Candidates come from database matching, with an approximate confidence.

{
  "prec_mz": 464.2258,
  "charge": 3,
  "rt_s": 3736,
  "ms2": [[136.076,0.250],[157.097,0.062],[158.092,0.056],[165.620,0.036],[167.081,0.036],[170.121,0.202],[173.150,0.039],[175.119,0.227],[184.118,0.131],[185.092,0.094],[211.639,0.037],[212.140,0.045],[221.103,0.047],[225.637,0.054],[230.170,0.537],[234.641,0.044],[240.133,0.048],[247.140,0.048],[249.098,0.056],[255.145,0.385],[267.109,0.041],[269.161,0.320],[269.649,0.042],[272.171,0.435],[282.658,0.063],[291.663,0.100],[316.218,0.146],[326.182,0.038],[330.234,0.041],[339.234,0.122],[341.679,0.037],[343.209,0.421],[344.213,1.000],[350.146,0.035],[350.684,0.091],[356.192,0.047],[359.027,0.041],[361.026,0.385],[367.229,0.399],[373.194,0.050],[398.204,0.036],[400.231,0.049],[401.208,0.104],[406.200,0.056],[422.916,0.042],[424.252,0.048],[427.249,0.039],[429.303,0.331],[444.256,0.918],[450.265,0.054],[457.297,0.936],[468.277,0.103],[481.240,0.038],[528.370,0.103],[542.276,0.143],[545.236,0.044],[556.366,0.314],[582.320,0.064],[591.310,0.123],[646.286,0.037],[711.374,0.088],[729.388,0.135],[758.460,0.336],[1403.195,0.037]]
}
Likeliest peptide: (+229.16)-HTNYTM(+15.99)EHI (99%)
PTMs: a TMT 6/10/11-plex tag on the N-terminus and oxidation on M6
Chemical formula: C57[13C]4H92N15[15N]O19S
Calculated monoisotopic mass: 1389.6550 Da
Error: +0.4 ppm
Bonds covered: 7 of 8
Observed mass: 1389.656 Da
Peptide ends: one end was not made by the enzyme
Peak annotations:
  136.076 imm. Y
  184.118 b1 2+
  225.637 b2-H2O 2+
  230.170 intact tag
  234.641 b2 2+
  269.161 y2
  282.658 b3-H2O 2+
  291.663 b3 2+
  339.234 a1
  367.229 b1
  373.194 b4 2+
  398.204 y3
  450.265 b2-H2O
  468.277 b2
  481.240 y4-CH4SO
  545.236 y4
  582.320 b3
  646.286 y5

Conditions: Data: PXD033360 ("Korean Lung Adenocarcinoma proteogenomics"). Sample from Homo sapiens. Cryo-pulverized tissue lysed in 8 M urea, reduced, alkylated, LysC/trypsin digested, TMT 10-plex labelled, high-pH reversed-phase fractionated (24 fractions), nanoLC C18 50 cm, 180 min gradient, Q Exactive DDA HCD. Recorded for this sample: material: lung tissue; clinical group: never-smoker lung adenocarcinoma without EGFR or ALK alteration; extract: tryptic peptides, high-pH reversed-phase fraction, global proteome; fraction: 12. Proteins were proteolysed with trypsin. Spectra were recorded on Q Exactive using HCD fragmentation.